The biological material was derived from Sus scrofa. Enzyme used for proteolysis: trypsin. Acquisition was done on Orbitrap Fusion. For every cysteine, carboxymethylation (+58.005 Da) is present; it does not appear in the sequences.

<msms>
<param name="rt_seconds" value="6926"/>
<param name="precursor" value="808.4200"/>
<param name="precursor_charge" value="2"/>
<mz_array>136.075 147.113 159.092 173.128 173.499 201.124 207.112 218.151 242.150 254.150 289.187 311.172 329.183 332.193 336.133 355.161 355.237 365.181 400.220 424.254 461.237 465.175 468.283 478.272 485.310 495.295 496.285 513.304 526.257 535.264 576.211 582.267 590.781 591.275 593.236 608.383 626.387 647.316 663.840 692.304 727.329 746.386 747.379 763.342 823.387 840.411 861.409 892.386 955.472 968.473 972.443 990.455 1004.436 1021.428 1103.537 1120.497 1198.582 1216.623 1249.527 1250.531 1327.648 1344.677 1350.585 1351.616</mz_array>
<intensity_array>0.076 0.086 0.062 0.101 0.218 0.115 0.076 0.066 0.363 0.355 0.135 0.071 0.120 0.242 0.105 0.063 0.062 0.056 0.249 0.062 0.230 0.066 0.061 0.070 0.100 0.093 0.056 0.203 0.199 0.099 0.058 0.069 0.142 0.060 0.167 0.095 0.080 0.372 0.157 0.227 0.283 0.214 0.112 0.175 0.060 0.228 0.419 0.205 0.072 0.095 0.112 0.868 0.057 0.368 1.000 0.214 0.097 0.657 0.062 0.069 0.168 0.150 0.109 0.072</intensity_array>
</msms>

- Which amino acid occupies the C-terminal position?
  Lysine, i.e. K.

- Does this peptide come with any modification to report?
  No.

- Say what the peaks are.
  147.113 is y1, 218.151 is y2, 332.193 is y3, 461.237 is y4, 647.316 is y5, 746.386 is y6, 861.409 is y7, 990.455 is y8, 1103.537 is y9, 1216.623 is y10, 1344.677 is y11, 400.220 is b4, 513.304 is b5, 626.387 is b6, 201.124 is y2-NH3, 972.443 is y8-H2O, 1327.648 is y11-NH3, 663.840 is y11-H2O++, 254.150 is b3-H2O, 495.295 is b5-H2O, 608.383 is b6-H2O, 485.310 is a5, 242.150 is int. LQ, 311.172 is int. SLQ-H2O, 329.183 is int. SLQ, 355.237 is int. LQL, 159.092 is imm(W)

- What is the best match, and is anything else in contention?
  ASLQLLEDVWENAK
Confidence: confident, 99%

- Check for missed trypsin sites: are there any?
  Count: 0.